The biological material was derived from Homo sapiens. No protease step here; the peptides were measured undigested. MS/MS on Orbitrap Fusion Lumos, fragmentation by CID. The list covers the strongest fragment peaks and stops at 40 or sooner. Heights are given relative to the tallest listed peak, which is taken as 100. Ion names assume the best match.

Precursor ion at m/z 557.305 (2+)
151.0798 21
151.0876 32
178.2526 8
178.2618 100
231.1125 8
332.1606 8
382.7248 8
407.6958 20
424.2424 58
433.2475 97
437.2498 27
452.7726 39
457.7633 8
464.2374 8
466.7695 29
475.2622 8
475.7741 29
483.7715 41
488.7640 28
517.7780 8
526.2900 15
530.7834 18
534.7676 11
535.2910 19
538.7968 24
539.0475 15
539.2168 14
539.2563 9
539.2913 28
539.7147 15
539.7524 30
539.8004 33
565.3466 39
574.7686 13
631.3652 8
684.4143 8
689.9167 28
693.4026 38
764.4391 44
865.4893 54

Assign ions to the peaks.
mz,ion
437.2498,y3
565.3466,y4
693.4026,y5
764.4391,y6
382.7248,y6++
865.4893,y7
433.2475,y7++
483.7715,y8++
466.7695,b8++
424.2424,y7-H2O++
475.2622,y8-NH3++
231.1125,b2-H2O
332.1606,b3-H2O
457.7633,b8-H2O++

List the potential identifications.
FTTAQKRVY
Confidence: 99%

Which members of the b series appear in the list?
b8.

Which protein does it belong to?
Regulator of G-protein signaling 2 (RGS2, P41220), residues 170 to 178.

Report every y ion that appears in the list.
y3, y4, y5, y6, y7 and y8.